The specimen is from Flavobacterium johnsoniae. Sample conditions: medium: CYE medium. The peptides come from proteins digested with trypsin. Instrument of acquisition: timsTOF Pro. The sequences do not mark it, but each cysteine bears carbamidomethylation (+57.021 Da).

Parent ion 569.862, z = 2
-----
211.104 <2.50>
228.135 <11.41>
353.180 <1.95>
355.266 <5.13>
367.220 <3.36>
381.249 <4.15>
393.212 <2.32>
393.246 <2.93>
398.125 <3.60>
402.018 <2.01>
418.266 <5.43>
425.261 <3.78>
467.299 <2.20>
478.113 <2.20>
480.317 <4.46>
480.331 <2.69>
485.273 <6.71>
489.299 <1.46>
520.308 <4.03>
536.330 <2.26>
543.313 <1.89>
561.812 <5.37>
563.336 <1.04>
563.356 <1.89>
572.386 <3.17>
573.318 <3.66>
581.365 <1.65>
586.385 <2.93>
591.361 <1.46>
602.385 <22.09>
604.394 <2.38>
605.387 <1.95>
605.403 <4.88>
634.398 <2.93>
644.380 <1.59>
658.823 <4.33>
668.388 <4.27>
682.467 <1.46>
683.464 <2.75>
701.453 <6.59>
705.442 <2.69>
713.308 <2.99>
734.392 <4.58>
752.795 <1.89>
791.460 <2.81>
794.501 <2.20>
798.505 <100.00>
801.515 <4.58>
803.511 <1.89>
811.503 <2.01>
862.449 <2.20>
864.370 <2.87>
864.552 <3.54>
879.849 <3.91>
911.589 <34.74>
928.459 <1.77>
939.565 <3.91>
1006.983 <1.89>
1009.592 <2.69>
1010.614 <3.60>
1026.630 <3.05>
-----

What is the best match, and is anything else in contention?
LNLPVIAVTAK
ID confidence: confident

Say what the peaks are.
b2-NH3 (211.104); b2 (228.135); internal PVIA (381.249); y4 (418.266); internal PVIAV (480.317); y5 (489.299); b5-NH3 (520.308); internal PVIAVT (581.365); y6 (602.385); y7 (701.453); y8 (798.505); y9 (911.589)

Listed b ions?
b2.

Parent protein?
histidine kinase (BKM63_15460, A0A1J7BR68), residues 1141 to 1151 (not unique: other genes encoding it, 1).